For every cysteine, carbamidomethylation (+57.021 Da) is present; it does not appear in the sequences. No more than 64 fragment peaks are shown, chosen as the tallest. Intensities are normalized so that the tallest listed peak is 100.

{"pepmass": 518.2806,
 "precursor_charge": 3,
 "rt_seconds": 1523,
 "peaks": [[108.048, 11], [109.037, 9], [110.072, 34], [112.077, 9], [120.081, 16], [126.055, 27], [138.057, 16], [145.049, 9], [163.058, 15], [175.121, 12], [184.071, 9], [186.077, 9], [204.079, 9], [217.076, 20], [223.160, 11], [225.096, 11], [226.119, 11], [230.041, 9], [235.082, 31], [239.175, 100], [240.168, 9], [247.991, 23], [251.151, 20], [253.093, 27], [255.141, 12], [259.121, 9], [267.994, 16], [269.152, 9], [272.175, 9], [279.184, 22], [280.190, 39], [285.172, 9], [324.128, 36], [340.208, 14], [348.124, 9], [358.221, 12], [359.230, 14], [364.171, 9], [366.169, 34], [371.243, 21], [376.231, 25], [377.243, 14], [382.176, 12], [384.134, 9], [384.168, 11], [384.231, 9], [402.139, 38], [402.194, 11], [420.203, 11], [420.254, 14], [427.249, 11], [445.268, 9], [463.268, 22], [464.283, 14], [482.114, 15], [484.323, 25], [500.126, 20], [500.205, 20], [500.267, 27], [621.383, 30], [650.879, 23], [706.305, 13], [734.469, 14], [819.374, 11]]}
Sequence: DHPQNNLLHIVPR
Confidence: 99%
Other candidates: nothing close
Mass error: -4.5 ppm; Matched intensity: 24%; Cleavages seen: 7 of 12; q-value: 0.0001; Order not fixed by the main ion series: D1-H2, P3-L7
Ions assigned:
m/z 110.072: immonium H
m/z 175.121: y1
m/z 225.096: a2
m/z 235.082: b2-H2O
m/z 253.093: b2
m/z 255.141: y2-NH3
m/z 272.175: y2
m/z 359.230: y6-NH3 2+
m/z 371.243: y3
m/z 484.323: y4
m/z 621.383: y5
m/z 650.879: y11 2+
m/z 734.469: y6
m/z 819.374: b7

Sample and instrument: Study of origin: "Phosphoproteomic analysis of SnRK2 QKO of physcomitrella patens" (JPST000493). Recorded for this sample: organism: Physcomitrella patens. Digestion protease: trypsin. MS/MS acquired on TripleTOF 5600.